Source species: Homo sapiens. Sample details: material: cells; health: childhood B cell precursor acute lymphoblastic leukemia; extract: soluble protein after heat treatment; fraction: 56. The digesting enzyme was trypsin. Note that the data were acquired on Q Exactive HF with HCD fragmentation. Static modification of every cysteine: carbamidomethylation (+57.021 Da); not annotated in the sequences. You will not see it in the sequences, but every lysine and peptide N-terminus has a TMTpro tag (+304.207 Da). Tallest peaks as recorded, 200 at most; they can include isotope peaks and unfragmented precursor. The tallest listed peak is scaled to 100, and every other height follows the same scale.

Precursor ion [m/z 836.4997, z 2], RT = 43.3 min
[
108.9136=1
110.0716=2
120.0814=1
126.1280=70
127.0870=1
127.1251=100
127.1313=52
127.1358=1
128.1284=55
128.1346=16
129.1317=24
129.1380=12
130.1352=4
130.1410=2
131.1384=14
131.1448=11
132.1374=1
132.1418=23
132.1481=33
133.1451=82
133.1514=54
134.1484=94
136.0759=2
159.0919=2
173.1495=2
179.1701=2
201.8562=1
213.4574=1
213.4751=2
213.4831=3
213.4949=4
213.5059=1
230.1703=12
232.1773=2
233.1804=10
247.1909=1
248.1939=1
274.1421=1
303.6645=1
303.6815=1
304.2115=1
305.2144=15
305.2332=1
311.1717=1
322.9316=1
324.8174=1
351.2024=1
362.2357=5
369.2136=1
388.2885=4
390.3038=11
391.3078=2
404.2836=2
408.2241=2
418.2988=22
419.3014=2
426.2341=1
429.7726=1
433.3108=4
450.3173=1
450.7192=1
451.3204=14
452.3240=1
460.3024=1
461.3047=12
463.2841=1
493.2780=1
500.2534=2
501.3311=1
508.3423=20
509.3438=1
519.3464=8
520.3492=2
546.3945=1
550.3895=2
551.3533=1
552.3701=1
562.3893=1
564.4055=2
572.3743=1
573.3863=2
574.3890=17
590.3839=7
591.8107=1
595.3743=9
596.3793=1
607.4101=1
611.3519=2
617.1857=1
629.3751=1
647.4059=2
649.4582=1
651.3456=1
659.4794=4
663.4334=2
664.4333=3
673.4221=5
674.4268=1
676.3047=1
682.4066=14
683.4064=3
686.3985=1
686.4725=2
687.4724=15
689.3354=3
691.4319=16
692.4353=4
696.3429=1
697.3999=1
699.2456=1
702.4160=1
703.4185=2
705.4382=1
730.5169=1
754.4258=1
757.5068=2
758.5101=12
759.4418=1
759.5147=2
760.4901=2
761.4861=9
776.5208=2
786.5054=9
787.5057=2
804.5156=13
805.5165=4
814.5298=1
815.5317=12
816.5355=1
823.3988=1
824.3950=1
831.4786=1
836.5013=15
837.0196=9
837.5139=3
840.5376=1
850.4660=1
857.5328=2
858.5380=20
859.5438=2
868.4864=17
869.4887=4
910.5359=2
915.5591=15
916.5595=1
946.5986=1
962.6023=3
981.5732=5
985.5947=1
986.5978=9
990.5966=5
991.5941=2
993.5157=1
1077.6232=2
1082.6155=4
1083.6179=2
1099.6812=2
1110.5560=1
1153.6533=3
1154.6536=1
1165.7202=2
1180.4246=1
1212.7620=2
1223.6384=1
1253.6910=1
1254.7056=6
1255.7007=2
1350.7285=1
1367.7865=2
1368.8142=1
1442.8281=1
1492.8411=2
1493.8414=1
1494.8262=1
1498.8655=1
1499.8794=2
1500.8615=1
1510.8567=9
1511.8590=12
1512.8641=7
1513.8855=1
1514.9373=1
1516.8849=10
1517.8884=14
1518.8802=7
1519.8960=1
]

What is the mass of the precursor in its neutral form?
Take the m/z, subtract 1.00728, multiply what remains by 2, and you get 1670.985 Da.

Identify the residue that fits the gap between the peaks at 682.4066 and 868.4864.
Observed difference: 186.0798. Matching residue: tryptophan (W). Residue mass: 186.0793.

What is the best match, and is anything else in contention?
ITATIWSSGK
Conf.: near certain, 99%

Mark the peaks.
451.3204: y1, 508.3423: y2, 595.3743: y3, 682.4066: y4, 868.4864: y5, 981.5732: y6, 1082.6155: y7, 1153.6533: y8, 1254.7056: y9, 418.2988: b1, 519.3464: b2, 590.3839: b3, 691.4319: b4, 804.5156: b5, 990.5966: b6, 1077.6232: b7, 433.3108: y1-H2O, 426.2341: y5-NH3^2, 501.3311: b2-H2O, 572.3743: b3-H2O, 673.4221: b4-H2O, 786.5054: b5-H2O, 390.3038: a1, 562.3893: a3, 663.4334: a4, 776.5208: a5, 962.6023: a6, 836.5013: precursor^2, 274.1421: internal TAT, 159.0919: imm W, 305.2144: intact tag, 126.1280: reporter ion, 127.1251: reporter ion, 127.1313: reporter ion, 127.1358: reporter ion, 128.1284: reporter ion, 128.1346: reporter ion, 129.1317: reporter ion, 129.1380: reporter ion, 130.1352: reporter ion, 130.1410: reporter ion, 131.1384: reporter ion, 131.1448: reporter ion, 132.1374: reporter ion, 132.1418: reporter ion, 132.1481: reporter ion, 133.1451: reporter ion, 133.1514: reporter ion, 134.1484: reporter ion, 391.3078: a1 iso1, 419.3014: b1 iso1, 452.3240: y1 iso1, 509.3438: y2 iso1, 520.3492: b2 iso1, 596.3793: y3 iso1, 674.4268: b4-H2O iso1, 683.4064: y4 iso1, 692.4353: b4 iso1, 787.5057: b5-H2O iso1, 805.5165: b5 iso1, 869.4887: y5 iso1, 991.5941: b6 iso1, 1083.6179: y7 iso1, 1154.6536: y8 iso1, 1255.7007: y9 iso1

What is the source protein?
TATA box-binding protein-like 1 (TBPL1, P62380), residues 56 to 65.

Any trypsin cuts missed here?
None.